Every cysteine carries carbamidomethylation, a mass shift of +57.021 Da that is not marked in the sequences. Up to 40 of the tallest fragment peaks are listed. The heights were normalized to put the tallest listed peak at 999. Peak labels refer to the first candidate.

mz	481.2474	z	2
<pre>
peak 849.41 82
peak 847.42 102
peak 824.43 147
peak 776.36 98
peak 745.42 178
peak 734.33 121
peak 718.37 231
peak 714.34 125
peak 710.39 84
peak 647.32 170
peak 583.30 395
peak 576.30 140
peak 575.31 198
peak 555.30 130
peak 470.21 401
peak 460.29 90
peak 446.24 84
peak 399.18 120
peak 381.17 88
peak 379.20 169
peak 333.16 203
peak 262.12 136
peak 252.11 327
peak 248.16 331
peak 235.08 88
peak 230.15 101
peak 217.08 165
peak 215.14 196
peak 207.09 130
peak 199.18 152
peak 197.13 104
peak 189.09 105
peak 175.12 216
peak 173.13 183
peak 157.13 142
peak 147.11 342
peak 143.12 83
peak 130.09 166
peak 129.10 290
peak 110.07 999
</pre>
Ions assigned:
y1	147.11
y2	248.16
y3	379.20
y6	710.39
y7	824.43
b2	252.11
b3	399.18
b4	470.21
b5	583.30
b6	714.34
y1-H2O	129.10
y1-NH3	130.09
y2-H2O	230.15
b2-NH3	235.08
b3-H2O	381.17
a5	555.30
int. NF	262.12
int. NFA	333.16
int. NFAI	446.24
Imm-H	110.07
Best hit: HNFAIMTK (prob. 99%)
Formula: C43H68N12O11S | Calculated mass: 960.4851 Da | Mass error: -5.1 ppm | Matched intensity: 62% | Backbone bonds with an ion: 7 of 7 | Precursor neutral mass: 960.480 Da | Order taken from the database: none

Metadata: Sample source (organism): Bos taurus. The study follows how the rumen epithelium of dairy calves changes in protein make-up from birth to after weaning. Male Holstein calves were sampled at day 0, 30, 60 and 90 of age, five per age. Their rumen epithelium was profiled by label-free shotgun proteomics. The sample: strain: Holstein; material: rumen epithelium. Proteins were proteolysed with trypsin. Measured on Q Exactive HF (HCD).